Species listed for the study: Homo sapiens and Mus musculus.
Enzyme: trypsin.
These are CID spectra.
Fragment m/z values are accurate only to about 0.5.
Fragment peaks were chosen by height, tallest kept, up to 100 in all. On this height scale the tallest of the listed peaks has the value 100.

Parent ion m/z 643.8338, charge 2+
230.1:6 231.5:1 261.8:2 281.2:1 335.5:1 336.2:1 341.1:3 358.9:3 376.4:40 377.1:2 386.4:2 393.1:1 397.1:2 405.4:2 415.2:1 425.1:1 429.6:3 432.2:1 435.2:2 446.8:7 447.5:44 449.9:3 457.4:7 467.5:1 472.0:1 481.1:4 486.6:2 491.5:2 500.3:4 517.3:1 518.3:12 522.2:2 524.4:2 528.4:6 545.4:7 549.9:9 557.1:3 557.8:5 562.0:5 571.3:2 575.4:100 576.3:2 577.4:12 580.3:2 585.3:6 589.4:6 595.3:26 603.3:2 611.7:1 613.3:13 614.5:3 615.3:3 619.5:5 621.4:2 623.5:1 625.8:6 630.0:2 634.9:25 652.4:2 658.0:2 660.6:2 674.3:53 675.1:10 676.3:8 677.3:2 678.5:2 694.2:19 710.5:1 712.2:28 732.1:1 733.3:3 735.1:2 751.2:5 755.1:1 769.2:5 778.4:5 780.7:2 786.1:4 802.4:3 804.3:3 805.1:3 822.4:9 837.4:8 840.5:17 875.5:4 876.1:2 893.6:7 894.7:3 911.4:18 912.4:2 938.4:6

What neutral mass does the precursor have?
The value is 1285.653 Da, the product of (m/z − 1.00728) and 2.

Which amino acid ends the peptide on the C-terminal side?
Lysine, K.

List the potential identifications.
1) STC[+57.0215]TYVGAAK[+229.1629] (0.99)

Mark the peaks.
[(376.4, "y1"), (447.5, "y2"), (518.3, "y3"), (575.4, "y4"), (674.3, "y5"), (837.4, "y6"), (549.9, "y8^2"), (613.3, "b5"), (712.2, "b6"), (769.2, "b7"), (840.5, "b8"), (911.4, "b9"), (500.3, "y3-H2O"), (595.3, "b5-H2O"), (694.2, "b6-H2O"), (822.4, "b8-H2O"), (634.9, "precursor-H2O^2"), (576.3, "y4 isotope"), (614.5, "b5 isotope"), (912.4, "b9 isotope")]

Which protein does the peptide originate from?
GMP reductase 1 (GMPR, P36959, Homo sapiens), residues 314 to 323; it is shared, with other genes numbering 3.

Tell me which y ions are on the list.
y1, y2, y3, y4, y5, y6 and y8.

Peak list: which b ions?
b5, b6, b7, b8 and b9.